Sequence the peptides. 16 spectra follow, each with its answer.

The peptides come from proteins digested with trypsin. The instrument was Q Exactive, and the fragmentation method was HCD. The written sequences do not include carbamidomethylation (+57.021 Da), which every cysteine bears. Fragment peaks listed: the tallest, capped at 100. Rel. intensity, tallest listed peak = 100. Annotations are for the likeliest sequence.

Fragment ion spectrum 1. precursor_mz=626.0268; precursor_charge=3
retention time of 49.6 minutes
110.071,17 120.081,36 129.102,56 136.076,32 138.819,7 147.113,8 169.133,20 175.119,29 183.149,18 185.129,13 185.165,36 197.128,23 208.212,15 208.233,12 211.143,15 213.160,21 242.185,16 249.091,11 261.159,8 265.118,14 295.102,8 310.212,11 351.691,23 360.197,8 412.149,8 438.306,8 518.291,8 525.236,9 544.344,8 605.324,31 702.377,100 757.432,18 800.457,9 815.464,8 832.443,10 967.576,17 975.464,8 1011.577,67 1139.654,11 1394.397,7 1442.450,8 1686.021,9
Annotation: 175.119 y1 +R, 518.291 y4 +LTE, 605.324 y5 +S, 702.377 y6 +P, 351.691 y6++, 815.464 y7 +L, 1011.577 y9 +PV, 832.443 y14++, 213.160 b2 +VL, 360.197 b3 +M[+15.9949], 800.457 y14-CH4SO++, 185.165 a2, 169.133 PV-CO internal, 183.149 LP-CO internal, 197.128 PV internal, 211.143 LP internal, 242.185 LK internal, 249.091 M[+15.9949]T internal, 265.118 TY internal, 310.212 PVL internal, 412.149 M[+15.9949]TY internal, 438.306 LKPV internal, 525.236 LM[+15.9949]TY internal, 136.076 imm. Y
Putative peptide: VLM[+15.9949]TYLKPVLPSLTER [99%]

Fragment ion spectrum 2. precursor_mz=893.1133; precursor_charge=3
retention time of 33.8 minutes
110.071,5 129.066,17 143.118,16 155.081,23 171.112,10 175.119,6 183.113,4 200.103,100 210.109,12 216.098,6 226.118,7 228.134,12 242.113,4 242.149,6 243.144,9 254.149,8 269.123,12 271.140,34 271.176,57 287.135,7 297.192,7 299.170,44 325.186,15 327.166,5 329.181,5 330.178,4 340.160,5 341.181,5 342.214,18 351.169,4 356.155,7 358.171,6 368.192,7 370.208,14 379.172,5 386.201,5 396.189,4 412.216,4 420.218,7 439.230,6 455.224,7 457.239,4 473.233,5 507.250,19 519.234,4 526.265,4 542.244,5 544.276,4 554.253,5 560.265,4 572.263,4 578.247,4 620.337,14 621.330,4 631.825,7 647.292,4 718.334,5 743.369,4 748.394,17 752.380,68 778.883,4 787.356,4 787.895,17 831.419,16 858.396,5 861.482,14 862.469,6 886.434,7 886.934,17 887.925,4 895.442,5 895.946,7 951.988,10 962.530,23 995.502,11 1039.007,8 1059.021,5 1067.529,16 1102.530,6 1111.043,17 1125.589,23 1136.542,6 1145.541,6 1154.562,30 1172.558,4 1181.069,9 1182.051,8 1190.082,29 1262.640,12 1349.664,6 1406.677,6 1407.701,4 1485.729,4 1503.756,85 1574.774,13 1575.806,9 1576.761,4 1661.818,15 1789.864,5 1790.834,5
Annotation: 175.119 y1 +R, 420.218 y4 +SAS, 507.250 y5 +S, 620.337 y6 +L, 748.394 y7 +Q, 861.482 y8 +L, 962.530 y9 +T, 1125.589 y10 +Y, 1262.640 y11 +H, 631.825 y11++, 1349.664 y12 +S, 1406.677 y13 +G, 1503.756 y14 +P, 752.380 y14++, 1574.774 y15 +A, 787.895 y15++, 1661.818 y16 +S, 831.419 y16++, 1789.864 y17 +Q, 895.442 y17++, 951.988 y18++ +L, 995.502 y19++ +S, 1039.007 y20++ +S, 1067.529 y21++ +G, 1111.043 y22++ +S, 1154.562 y23++ +S, 1190.082 y24++ +A, 129.066 b2 +AG, 200.103 b3 +A, 299.170 b4 +V, 370.208 b5 +A, 457.239 b6 +S, 544.276 b7 +S, 858.396 b19++, 1485.729 y14-H2O, 743.369 y14-H2O++, 778.883 y15-H2O++, 886.434 y17-H2O++, 886.934 y17-NH3++, 1059.021 y21-NH3++, 1102.530 y22-NH3++, 1145.541 y23-H2O++, 1181.069 y24-H2O++, 439.230 b6-H2O, 526.265 b7-H2O, 271.176 a4, 342.214 a5, 143.118 AV-CO internal, 155.081 PG internal, 171.112 AV internal, 216.098 QS internal, 226.118 APG internal, 228.134 GAV internal, 242.113 PGS internal, 242.149 LQ internal, 269.123 QSA-H2O internal, 287.135 QSA internal, 329.181 SLQ internal, 379.172 PGSH internal, 110.071 imm. H, 895.946 y17++ 13C
Putative peptide: AGAVASSGSSLQSAPGSHYTLQLSSASR [99%]

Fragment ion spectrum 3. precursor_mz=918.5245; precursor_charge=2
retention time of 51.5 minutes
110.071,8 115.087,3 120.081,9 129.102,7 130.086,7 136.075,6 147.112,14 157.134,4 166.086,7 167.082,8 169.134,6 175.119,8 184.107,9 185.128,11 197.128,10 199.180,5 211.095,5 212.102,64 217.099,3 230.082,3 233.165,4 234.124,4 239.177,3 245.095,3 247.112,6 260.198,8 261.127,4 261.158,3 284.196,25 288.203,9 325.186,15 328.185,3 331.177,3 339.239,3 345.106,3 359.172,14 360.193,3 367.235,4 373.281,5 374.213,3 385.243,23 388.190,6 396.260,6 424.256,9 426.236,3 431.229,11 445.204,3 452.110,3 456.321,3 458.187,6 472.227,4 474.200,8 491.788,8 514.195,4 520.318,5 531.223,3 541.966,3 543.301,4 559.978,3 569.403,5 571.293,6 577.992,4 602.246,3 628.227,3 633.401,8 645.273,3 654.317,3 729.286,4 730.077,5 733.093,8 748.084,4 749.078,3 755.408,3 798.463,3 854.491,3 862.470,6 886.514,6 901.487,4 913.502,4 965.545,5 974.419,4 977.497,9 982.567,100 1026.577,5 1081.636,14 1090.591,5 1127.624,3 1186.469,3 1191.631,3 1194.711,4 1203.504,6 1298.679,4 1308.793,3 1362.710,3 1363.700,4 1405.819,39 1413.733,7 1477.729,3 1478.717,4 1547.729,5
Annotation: 175.119 y1 +R, 982.567 y10, 491.788 y10++, 1081.636 y11 +V, 1194.711 y12 +L, 1405.819 y14 +PN, 185.128 b2 +AI, 284.196 b3 +V, 431.229 b4 +M[+15.9949], 755.408 b7 +PNL, 854.491 b8 +V, 965.545 y10-NH3, 367.235 b4-CH4SO, 157.134 a2, 325.186 PNL internal, 360.193 IVM[+15.9949] internal, 424.256 PNLV internal
Putative peptide: AIVM[+15.9949]PNLVPPVTTVAAAR [90%]

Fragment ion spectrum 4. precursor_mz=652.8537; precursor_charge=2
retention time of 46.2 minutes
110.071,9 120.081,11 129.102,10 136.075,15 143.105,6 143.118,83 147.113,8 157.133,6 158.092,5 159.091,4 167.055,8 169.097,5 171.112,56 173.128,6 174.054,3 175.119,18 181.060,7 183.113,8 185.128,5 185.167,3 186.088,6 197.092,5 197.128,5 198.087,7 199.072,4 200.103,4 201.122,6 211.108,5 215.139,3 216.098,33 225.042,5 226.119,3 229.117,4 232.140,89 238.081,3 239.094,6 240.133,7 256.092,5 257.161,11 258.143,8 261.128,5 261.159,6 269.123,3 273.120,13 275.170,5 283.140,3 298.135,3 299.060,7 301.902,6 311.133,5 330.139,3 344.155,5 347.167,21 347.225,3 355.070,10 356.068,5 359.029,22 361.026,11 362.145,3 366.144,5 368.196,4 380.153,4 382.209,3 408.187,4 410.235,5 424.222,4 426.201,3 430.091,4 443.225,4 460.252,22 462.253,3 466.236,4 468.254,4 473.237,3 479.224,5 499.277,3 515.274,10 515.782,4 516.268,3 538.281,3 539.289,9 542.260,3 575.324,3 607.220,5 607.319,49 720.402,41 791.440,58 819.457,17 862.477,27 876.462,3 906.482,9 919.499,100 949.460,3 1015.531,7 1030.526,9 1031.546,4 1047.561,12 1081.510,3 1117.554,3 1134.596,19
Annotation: 175.119 y1 +R, 232.140 y2 +G, 347.167 y3 +D, 460.252 y4 +L, 607.319 y5 +F, 720.402 y6 +L, 791.440 y7 +A, 862.477 y8 +A, 919.499 y9 +G, 1047.561 y10 +Q, 1134.596 y11 +S, 171.112 b2 +GL, 258.143 b3 +S, 443.225 b5 +QG, 158.092 y1-NH3, 330.139 y3-NH3, 1030.526 y10-NH3, 515.274 y10-H2O++, 1117.554 y11-NH3, 240.133 b3-H2O, 368.196 b4-H2O, 426.201 b5-NH3, 143.118 a2, 157.133 AL-CO internal, 173.128 LS-CO internal, 183.113 LS-H2O internal, 185.128 AL internal, 186.088 QG internal, 198.087 SQ-H2O internal, 200.103 GAA internal, 201.122 LS internal, 216.098 SQ internal, 229.117 LD internal, 261.159 LF internal, 273.120 SQG internal, 344.155 SQGA internal, 120.081 imm. F
Putative peptide: GLSQGAALFLDGR [99%]

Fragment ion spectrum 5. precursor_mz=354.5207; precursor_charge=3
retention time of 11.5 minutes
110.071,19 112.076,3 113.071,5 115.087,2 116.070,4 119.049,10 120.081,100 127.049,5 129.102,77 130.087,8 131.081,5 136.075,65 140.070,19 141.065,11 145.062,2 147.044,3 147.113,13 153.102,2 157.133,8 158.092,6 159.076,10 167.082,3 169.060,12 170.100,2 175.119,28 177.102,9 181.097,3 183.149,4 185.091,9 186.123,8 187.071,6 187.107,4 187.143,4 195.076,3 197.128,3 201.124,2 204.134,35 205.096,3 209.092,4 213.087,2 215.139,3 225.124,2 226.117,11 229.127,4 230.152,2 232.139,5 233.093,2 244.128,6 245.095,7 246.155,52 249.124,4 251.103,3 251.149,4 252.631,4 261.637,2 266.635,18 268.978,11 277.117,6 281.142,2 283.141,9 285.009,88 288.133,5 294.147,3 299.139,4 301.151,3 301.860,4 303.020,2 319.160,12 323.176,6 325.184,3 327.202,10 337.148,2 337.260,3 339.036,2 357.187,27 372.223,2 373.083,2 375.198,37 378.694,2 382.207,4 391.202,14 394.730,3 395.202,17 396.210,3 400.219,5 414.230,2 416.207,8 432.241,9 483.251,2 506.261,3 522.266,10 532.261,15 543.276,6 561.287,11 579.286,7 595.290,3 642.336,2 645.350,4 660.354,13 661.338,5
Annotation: 147.113 y1 +K, 204.134 y2 +G, 319.160 y3 +D, 432.241 y4 +L, 561.287 y5 +E, 660.354 y6 +V, 394.730 y7++ +K, 159.076 b2 +TG, 129.102 y1-H2O, 130.087 y1-NH3, 186.123 y2-H2O, 187.107 y2-NH3, 301.151 y3-H2O, 414.230 y4-H2O, 543.276 y5-H2O, 141.065 b2-H2O, 483.251 b5-H2O, 131.081 a2
Putative peptide: TGDKVELDGK [90%]

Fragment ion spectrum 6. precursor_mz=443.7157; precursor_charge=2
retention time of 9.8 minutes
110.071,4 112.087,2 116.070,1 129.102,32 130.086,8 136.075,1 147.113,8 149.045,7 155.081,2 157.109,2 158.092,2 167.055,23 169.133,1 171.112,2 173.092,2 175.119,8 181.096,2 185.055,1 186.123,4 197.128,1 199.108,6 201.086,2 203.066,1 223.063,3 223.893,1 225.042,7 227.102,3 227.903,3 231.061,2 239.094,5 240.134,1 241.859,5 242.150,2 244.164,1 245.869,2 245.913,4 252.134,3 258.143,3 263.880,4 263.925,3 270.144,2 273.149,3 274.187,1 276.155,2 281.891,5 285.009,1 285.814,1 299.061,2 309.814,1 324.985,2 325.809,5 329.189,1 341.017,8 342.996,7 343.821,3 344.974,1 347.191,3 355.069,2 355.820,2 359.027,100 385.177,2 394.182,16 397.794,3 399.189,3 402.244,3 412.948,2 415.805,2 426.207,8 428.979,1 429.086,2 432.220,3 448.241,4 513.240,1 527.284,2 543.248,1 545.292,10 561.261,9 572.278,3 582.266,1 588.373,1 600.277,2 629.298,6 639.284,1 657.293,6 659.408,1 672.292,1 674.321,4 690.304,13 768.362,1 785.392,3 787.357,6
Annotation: 175.119 y1 +R, 432.220 y3 +QE, 561.261 y4 +E, 690.304 y5 +E, 787.357 y6 +P, 394.182 y6++, 197.128 b2 +VP, 157.109 y1-H2O, 158.092 y1-NH3, 543.248 y4-H2O, 672.292 y5-H2O, 385.177 y6-H2O++, 169.133 a2, 112.087 imm. R-NH3
Putative peptide: VPEEQER [90%]

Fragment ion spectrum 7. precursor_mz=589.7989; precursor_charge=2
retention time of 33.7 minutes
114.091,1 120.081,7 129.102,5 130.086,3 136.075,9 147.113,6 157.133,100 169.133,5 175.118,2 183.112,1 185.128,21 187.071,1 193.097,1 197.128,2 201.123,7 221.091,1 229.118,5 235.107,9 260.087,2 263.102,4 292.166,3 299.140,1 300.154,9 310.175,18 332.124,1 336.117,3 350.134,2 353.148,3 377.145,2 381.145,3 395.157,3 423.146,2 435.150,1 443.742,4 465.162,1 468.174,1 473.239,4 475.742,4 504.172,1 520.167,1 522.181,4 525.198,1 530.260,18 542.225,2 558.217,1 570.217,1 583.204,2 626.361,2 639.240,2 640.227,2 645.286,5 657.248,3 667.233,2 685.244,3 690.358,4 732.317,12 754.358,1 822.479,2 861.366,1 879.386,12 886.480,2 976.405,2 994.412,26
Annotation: 175.118 y1 +R, 754.358 y6, 475.742 y8++ +PV, 229.118 b2 +DI, 690.358 y6-CH4SO, 886.480 y8-CH4SO, 443.742 y8-CH4SO++, 201.123 a2
Putative peptide: DIPVM[+15.9949]M[+15.9949]LTAR [90%]

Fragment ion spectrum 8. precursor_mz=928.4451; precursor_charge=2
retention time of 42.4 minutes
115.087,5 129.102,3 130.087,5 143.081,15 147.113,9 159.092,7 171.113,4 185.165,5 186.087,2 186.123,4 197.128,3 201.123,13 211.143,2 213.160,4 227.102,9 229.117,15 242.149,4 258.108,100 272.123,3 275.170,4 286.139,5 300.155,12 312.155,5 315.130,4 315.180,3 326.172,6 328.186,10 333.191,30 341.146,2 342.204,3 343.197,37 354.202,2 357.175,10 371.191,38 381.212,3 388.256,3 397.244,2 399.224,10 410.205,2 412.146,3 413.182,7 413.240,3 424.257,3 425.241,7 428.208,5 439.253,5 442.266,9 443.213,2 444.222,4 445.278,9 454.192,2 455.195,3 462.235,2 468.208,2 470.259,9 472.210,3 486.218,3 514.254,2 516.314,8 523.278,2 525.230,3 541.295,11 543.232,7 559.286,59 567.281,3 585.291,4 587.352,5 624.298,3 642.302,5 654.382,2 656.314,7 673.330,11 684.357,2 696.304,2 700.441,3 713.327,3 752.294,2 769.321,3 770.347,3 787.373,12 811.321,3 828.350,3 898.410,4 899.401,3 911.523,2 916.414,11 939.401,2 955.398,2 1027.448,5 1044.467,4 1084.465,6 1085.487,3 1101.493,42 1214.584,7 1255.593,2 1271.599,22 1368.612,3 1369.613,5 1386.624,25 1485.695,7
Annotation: 147.113 y1 +K, 333.191 y2 +W, 462.235 y3 +E, 559.286 y4 +P, 673.330 y5 +N, 787.373 y6 +N, 916.414 y7 +E, 1044.467 y8 +Q, 1101.493 y9 +G, 1214.584 y10 +L, 1271.599 y11 +G, 1386.624 y12 +D, 1485.695 y13 +V, 143.081 b2 +AA, 258.108 b3 +D, 371.191 b4 +L, 470.259 b5 +V, 585.291 b6 +D, 642.302 b7 +G, 129.102 y1-H2O, 130.087 y1-NH3, 315.180 y2-H2O, 444.222 y3-H2O, 770.347 y6-NH3, 898.410 y7-H2O, 1027.448 y8-NH3, 1084.465 y9-NH3, 1368.612 y12-H2O, 567.281 b6-H2O, 624.298 b7-H2O, 115.087 a2, 343.197 a4, 442.266 a5, 171.113 GL internal, 185.165 LV-CO internal, 186.087 GQ internal, 201.123 DL-CO internal, 213.160 LV internal, 227.102 PE internal, 229.117 DL internal, 272.123 VDG internal, 286.139 DGL internal, 300.155 ADL internal, 315.130 GQE internal, 328.186 DLV internal, 341.146 NPE internal, 399.224 ADLV internal, 413.182 PEW internal, 443.213 DLVD internal, 159.092 imm. W
Putative peptide: AADLVDGLGQENNPEWK [99%]

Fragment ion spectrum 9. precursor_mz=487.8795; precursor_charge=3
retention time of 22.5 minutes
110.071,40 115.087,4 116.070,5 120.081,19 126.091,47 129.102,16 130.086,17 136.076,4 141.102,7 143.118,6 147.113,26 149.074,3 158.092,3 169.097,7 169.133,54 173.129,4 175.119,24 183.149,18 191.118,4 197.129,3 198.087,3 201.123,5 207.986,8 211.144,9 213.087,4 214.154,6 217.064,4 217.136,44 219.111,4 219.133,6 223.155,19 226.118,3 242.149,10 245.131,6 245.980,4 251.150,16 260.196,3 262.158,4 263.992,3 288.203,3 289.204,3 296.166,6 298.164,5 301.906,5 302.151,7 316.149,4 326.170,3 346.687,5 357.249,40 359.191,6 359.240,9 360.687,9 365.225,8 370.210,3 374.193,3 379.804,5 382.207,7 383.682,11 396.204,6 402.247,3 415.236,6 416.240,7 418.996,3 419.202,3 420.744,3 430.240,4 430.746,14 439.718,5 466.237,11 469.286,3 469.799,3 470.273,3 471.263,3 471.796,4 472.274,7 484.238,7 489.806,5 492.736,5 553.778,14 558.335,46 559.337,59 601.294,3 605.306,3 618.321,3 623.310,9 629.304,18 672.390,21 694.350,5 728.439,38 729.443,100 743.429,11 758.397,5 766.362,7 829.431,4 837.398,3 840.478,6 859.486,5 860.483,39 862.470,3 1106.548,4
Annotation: 175.119 y1 +R, 466.237 y3 +YQ, 629.304 y4 +Y, 766.362 y5 +H, 383.682 y5++, 837.398 y6 +A, 419.202 y6++, 492.736 y7++ +F, 158.092 y1-NH3, 198.087 b2-CH4SO, 110.071 imm. H, 120.081 imm. F, 136.076 imm. Y
Putative peptide: M[+15.9949]NTDFAHYYQR [90%]

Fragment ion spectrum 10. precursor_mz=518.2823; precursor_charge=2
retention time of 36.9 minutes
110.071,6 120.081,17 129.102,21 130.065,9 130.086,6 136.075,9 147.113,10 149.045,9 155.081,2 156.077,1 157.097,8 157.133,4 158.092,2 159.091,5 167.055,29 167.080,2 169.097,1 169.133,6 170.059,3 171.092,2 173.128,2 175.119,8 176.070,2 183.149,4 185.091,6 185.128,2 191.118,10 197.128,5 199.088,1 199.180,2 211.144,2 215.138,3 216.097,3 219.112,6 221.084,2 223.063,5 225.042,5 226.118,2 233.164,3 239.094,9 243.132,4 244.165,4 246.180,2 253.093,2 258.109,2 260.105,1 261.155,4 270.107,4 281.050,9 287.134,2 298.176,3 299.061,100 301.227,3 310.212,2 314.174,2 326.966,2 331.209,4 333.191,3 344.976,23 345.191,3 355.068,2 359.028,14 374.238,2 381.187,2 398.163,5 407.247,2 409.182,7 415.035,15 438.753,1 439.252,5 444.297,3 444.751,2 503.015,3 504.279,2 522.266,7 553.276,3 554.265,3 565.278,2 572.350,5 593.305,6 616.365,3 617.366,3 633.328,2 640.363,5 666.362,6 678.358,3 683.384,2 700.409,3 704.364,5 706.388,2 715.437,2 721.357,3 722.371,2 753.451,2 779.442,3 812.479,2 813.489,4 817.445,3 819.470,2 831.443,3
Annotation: 147.113 y1 +K, 244.165 y2 +P, 504.279 y4 +LM[+15.9949], 633.328 y5 +E, 704.364 y6 +A, 817.445 y7 +I, 219.112 b2 +AF, 129.102 y1-H2O, 130.086 y1-NH3, 640.363 y6-CH4SO, 753.451 y7-CH4SO, 191.118 a2, 120.081 imm. F
Putative peptide: AFIAELM[+15.9949]PK [90%]

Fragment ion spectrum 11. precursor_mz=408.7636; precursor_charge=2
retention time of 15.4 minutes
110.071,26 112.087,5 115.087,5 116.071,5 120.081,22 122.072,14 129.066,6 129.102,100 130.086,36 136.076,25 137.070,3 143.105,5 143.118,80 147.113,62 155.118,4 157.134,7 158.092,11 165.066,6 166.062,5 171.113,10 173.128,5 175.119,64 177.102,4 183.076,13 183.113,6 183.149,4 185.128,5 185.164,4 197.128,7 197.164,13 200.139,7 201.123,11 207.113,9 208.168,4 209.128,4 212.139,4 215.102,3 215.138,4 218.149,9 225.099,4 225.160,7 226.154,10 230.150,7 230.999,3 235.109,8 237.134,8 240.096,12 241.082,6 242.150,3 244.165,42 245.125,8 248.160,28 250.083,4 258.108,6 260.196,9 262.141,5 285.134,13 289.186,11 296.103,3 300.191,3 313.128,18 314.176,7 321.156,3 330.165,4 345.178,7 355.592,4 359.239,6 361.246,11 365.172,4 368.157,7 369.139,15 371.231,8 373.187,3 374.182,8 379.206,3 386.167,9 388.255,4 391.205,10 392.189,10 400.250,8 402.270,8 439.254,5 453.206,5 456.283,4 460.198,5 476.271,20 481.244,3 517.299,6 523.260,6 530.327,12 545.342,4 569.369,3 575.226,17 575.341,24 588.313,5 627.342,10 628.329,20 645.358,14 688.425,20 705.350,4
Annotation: 147.113 y1 +K, 248.160 y2 +T, 361.246 y3 +I, 476.271 y4 +D, 575.341 y5 +V, 688.425 y6 +L, 456.283 b4, 569.369 b5 +I, 129.102 y1-H2O, 130.086 y1-NH3, 230.150 y2-H2O, 225.160 b2-NH3, 439.254 b4-NH3, 400.250 p-NH3++, 330.165 DIT internal
Putative peptide: KLVDITK [99%]

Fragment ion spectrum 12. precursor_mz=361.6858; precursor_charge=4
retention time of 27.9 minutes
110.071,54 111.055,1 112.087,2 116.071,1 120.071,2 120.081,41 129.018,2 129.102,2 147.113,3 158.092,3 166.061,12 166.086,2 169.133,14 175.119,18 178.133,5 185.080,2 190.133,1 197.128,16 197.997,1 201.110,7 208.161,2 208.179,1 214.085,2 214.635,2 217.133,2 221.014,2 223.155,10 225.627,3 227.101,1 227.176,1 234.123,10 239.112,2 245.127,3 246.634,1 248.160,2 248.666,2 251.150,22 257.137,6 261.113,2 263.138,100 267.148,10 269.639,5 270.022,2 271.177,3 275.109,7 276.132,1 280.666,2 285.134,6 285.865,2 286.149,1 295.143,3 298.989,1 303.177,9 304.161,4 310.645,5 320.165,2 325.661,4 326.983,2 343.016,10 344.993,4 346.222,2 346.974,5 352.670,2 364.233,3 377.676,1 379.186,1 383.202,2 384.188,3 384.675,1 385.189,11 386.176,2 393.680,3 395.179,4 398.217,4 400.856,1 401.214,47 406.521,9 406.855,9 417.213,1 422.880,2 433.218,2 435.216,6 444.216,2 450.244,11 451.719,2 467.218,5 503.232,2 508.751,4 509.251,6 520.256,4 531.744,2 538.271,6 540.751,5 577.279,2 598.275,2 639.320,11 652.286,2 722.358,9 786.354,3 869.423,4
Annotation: 175.119 y1 +R, 304.161 y2 +E, 401.214 y3 +P, 201.110 y3++, 538.271 y4 +H, 269.639 y4++, 639.320 y5 +T, 320.165 y5++, 786.354 y6 +M[+15.9949], 393.680 y6++, 467.218 y7++ +F, 540.751 y8++ +F, 406.521 y9+++ +H, 444.216 y10+++ +L, 227.176 b2 +LL, 364.233 b3 +H, 158.092 y1-NH3, 286.149 y2-H2O, 383.202 y3-H2O, 384.188 y3-NH3, 520.256 y4-H2O, 384.675 y6-H2O++, 869.423 y7-CH4SO, 435.216 y7-CH4SO++, 508.751 y8-CH4SO++, 531.744 y8-H2O++, 346.222 b3-H2O, 722.358 p++, 398.217 LHF internal, 110.071 imm. H, 112.087 imm. R-NH3, 120.081 imm. F, 406.855 y9+++ 13C
Putative peptide: LLHFFM[+15.9949]THPER [99%]

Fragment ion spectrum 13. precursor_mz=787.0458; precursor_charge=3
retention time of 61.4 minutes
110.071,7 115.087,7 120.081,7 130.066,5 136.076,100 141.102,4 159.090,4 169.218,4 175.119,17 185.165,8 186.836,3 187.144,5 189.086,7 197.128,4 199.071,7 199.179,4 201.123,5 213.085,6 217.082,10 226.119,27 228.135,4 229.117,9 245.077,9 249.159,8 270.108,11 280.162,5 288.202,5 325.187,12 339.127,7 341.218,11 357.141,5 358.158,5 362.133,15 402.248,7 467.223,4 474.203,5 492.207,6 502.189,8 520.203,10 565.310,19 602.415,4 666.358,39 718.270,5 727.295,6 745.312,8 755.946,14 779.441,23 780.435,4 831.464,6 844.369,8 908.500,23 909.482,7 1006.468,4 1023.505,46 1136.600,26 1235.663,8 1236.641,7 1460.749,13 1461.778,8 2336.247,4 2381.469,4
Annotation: 175.119 y1 +R, 288.202 y2 +I, 402.248 y3 +N, 565.310 y4 +Y, 666.358 y5 +T, 779.441 y6 +L, 1023.505 y8 +DE, 1136.600 y9 +I, 1235.663 y10 +V, 217.082 b2 +DT, 199.071 b2-H2O, 362.133 b3-H2O, 718.270 b7-H2O, 189.086 a2, 201.123 ID-CO internal, 213.085 PD internal, 226.119 PQ internal, 228.135 QV internal, 229.117 ID internal, 245.077 DE internal, 270.108 PDG internal, 325.187 PQV internal, 341.218 QVI internal, 357.141 PDGS internal, 358.158 IDE internal, 520.203 PDGSY internal, 136.076 imm. Y
Putative peptide: DTYPDGSYPQVIDELTYNIR [99%]

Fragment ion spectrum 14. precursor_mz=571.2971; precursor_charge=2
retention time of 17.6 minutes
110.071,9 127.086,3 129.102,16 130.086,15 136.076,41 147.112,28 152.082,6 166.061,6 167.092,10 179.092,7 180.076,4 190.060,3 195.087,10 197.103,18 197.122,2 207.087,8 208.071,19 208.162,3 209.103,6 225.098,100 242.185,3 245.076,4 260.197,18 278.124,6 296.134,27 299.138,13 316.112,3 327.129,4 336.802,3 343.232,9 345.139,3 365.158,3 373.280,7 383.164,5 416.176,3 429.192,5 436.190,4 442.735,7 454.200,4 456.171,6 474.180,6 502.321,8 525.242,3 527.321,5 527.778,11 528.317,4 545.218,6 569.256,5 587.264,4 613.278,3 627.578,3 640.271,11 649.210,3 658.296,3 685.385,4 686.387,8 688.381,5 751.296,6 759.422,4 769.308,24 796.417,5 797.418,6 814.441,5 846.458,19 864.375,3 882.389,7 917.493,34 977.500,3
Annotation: 147.112 y1 +K, 260.197 y2 +L, 373.280 y3 +I, 502.321 y4 +E, 688.381 y6 +AD, 759.422 y7 +A, 846.458 y8 +S, 917.493 y9 +A, 527.778 y10++ +H, 225.098 b2 +SH, 296.134 b3 +A, 383.164 b4 +S, 454.200 b5 +A, 525.242 b6 +A, 640.271 b7 +D, 769.308 b8 +E, 882.389 b9 +I, 129.102 y1-H2O, 130.086 y1-NH3, 242.185 y2-H2O, 207.087 b2-H2O, 278.124 b3-H2O, 365.158 b4-H2O, 436.190 b5-H2O, 751.296 b8-H2O, 864.375 b9-H2O, 197.103 a2, 209.103 HA internal, 245.076 DE internal, 316.112 ADE internal, 345.139 SAAD internal, 110.071 imm. H
Putative peptide: SHASAADEILK [99%]

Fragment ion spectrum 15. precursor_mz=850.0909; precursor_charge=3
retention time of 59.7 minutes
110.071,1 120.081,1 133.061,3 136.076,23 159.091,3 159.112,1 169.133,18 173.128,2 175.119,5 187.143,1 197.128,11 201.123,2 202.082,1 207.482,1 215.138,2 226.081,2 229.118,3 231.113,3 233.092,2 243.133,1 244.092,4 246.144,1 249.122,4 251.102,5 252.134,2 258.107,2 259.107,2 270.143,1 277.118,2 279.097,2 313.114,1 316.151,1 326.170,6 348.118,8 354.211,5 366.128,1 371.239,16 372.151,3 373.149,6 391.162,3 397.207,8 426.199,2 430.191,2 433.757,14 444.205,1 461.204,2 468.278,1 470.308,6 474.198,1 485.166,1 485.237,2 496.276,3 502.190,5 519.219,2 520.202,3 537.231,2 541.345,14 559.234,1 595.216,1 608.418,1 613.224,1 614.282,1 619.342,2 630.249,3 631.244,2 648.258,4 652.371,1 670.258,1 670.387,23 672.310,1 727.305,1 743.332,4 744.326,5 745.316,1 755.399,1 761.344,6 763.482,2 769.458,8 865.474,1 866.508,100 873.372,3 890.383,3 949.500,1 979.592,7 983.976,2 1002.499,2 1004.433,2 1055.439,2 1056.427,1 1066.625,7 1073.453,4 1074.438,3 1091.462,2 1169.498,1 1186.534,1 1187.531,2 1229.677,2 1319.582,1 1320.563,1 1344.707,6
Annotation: 175.119 y1 +R, 371.239 y3 +PV, 470.308 y4 +V, 541.345 y5 +A, 670.387 y6 +E, 769.458 y7 +V, 866.508 y8 +P, 433.757 y8++, 979.592 y9 +L, 1066.625 y10 +S, 1229.677 y11 +Y, 1344.707 y12 +D, 277.118 b2 +EF, 391.162 b3 +N, 520.202 b4 +E, 648.258 b5 +Q, 761.344 b6 +L, 890.383 b7 +E, 1004.433 b8 +N, 1091.462 b9 +S, 1319.582 b11 +ID, 354.211 y3-NH3, 652.371 y6-H2O, 259.107 b2-H2O, 373.149 b3-H2O, 502.190 b4-H2O, 630.249 b5-H2O, 743.332 b6-H2O, 744.326 b6-NH3, 1073.453 b9-H2O, 1074.438 b9-NH3, 1186.534 b10-H2O, 1187.531 b10-NH3, 249.122 a2, 169.133 PV-CO internal, 173.128 SI-CO internal, 197.128 PV internal, 201.123 SI internal, 202.082 NS internal, 215.138 LE-CO internal, 226.081 NE-H2O internal, 229.118 ID internal, 233.092 YS-H2O internal, 243.133 LE internal, 244.092 NE internal, 251.102 YS internal, 258.107 EQ internal, 279.097 DY internal, 316.151 SID internal, 326.170 PVE internal, 348.118 DYS-H2O internal, 366.128 DYS internal, 372.151 NEQ internal, 397.207 PVEA internal, 430.191 NSID internal, 444.205 LENS internal, 485.237 NEQL internal, 496.276 PVEAV internal, 519.219 FNEQ internal, 120.081 imm. F, 136.076 imm. Y
Putative peptide: EFNEQLENSIDYSLPVEAVPVR [99%]

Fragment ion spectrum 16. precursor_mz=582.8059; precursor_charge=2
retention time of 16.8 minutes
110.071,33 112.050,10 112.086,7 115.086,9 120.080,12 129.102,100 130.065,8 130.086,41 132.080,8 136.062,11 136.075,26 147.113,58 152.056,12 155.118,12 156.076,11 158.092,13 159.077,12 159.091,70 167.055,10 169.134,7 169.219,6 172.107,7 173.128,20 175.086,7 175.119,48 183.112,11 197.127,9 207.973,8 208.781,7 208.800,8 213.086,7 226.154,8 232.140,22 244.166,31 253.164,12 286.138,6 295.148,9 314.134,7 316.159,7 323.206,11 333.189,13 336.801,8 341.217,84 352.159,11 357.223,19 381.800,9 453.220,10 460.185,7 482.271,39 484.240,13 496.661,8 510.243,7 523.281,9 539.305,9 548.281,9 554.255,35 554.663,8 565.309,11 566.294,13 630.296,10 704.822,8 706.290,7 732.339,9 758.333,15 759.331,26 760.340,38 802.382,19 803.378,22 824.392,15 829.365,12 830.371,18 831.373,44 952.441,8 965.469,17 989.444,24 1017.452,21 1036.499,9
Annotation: 147.113 y1 +K, 244.166 y2 +P, 341.217 y3 +P, 965.469 y8, 1036.499 y9 +A, 548.281 b5, 824.392 b7 +FE, 129.102 y1-H2O, 130.086 y1-NH3, 226.154 y2-H2O, 323.206 y3-H2O, 510.243 y9-NH3++, 183.112 b2-NH3, 120.080 imm. F, 136.075 imm. Y
Putative peptide: KAYGQFEPPK [99%]